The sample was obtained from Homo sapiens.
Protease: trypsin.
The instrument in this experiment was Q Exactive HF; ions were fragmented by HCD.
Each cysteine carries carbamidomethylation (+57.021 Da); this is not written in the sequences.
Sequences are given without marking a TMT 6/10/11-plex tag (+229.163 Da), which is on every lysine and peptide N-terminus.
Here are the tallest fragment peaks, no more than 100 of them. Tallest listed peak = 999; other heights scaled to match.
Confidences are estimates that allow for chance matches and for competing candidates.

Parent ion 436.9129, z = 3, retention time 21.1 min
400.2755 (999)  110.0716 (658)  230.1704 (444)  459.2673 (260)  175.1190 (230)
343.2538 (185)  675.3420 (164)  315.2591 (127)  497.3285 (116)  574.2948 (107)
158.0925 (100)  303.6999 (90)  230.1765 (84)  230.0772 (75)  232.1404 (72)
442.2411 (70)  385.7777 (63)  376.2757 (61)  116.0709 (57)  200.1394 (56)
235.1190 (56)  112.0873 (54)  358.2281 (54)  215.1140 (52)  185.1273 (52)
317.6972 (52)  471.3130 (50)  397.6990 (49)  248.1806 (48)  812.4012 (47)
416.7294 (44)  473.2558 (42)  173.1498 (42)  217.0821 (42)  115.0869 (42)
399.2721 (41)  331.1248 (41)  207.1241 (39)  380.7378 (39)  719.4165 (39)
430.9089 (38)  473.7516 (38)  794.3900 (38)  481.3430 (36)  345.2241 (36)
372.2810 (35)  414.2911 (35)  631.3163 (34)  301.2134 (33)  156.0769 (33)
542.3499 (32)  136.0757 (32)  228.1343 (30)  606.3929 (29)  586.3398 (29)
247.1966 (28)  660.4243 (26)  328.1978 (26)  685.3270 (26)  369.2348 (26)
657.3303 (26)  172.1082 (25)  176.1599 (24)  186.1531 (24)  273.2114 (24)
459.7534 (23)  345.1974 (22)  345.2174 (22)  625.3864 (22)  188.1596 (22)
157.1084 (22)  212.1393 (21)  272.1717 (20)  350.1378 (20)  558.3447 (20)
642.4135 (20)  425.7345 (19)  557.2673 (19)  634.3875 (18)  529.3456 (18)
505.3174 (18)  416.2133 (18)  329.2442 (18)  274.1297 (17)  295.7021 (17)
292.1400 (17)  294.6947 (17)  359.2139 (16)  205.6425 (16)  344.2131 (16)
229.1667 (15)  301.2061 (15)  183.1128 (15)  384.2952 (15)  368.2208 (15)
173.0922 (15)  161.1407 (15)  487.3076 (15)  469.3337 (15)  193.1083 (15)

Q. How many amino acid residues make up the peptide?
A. A total of 10 residues.

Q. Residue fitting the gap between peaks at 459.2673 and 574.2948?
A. The residue matching the gap of 115.0275 is aspartate (D), residue mass 115.0269.

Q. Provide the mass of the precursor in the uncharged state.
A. 1307.717 Da; that is (m/z − 1.00728) times 3.

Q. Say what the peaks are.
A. 110.0716 imm(H), 112.0873 imm(R-NH3), 157.1084 y1-H2O, 158.0925 y1-NH3, 175.1190 y1, 200.1394 int NI-CO, 207.1241 int PH-CO, 215.1140 y2-NH3, 217.0821 int TD, 228.1343 int NI, 230.0772 int DN, 230.1704 cleaved tag, 232.1404 y2, 235.1190 int PH, 292.1400 int GPH, 315.2591 a1, 317.6972 b4++, 328.1978 y3-NH3, 331.1248 int TDN, 343.2538 b1, 345.2241 y3, 359.2139 b5-H2O++, 368.2208 b5++, 372.2810 a2, 397.6990 y7-H2O++, 400.2755 b2, 416.7294 b6-H2O++, 425.7345 b6++, 430.9089 precursor-H2O+++, 442.2411 y4-NH3, 459.2673 y4, 469.3337 a3, 473.7516 b7-H2O++, 497.3285 b3, 557.2673 y5-NH3, 574.2948 y5, 606.3929 a4, 634.3875 b4, 657.3303 y6-H2O, 675.3420 y6, 794.3900 y7-H2O, 812.4012 y7

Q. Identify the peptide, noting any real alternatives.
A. {"LGPHTDNIGR": "high, 99%"}

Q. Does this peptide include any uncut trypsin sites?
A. None.

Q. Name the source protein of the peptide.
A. E3 ubiquitin-protein ligase TRIM65 (TRIM65, Q6PJ69), residues 409 to 418.